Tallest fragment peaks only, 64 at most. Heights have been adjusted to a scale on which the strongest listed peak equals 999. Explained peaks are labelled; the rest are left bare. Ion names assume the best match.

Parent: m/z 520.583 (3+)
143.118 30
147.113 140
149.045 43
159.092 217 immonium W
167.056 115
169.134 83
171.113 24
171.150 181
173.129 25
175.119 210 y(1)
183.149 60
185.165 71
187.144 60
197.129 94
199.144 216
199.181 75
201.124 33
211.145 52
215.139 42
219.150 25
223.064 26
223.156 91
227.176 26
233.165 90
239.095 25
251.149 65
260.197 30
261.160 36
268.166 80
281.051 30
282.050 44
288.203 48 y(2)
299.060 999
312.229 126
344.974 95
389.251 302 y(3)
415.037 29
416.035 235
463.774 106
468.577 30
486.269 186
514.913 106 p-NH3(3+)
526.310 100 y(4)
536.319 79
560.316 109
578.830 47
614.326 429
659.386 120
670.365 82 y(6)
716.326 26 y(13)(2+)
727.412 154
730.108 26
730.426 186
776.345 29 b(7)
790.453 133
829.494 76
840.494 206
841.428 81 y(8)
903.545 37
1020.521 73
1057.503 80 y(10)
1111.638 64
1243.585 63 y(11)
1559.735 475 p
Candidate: KGMWSEGNGSHTIR
Certainty: 0.99
Other candidates: none
Chemical formula: C65H102N22O21S
Theoretical neutral mass: 1558.7311 Da
Share of listed intensity explained: 25%
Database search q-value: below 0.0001
Taxon: Mus musculus
Order not shown by the fragments: G2-M3, S5-E6, G9-S10

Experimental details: The sample under study is from Mus musculus. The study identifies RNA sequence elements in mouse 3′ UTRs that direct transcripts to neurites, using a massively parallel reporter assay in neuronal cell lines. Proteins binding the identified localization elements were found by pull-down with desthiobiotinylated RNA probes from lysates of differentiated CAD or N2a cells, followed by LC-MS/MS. Sample details: material: RNA pull-down eluate from differentiated neuronal cell lysate; extract: desthiobiotinylated RNA affinity purification. Cleaved with trypsin. Mass spectrometer: Q Exactive HF. Fragments with a clear isotope pattern were recalculated as singly charged ions.